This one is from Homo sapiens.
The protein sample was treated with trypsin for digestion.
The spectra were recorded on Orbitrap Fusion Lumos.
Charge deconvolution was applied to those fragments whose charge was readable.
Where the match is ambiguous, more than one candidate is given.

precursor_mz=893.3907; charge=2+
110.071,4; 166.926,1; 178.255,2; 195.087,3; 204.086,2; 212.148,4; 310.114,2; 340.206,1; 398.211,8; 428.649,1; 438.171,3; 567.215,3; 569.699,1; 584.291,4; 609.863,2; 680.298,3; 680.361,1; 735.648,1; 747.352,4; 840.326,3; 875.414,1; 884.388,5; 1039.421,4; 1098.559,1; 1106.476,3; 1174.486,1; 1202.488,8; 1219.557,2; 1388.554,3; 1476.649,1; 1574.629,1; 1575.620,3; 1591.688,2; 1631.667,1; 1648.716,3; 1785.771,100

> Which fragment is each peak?
y2	212.148
y4	398.211
y5	584.291
y6	747.352
y7	875.414
y9	1106.476
y10	1219.557
y12	1476.649
y13	1591.688
y14	1648.716
b2	195.087
b3	310.114
b4	438.171
b5	567.215
b6	680.298
b7	840.326
b9	1039.421
b10	1202.488
b11	1388.554
b13	1574.629
b14	1631.667
a10	1174.486
precursor-H2O 2+	884.388
precursor	1785.771
imm H	110.071

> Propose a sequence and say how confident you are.
HGDQEIC(+57.02)AQYWGEGK(+8.01)
Reliability: 99%

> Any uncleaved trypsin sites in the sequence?
Zero missed sites.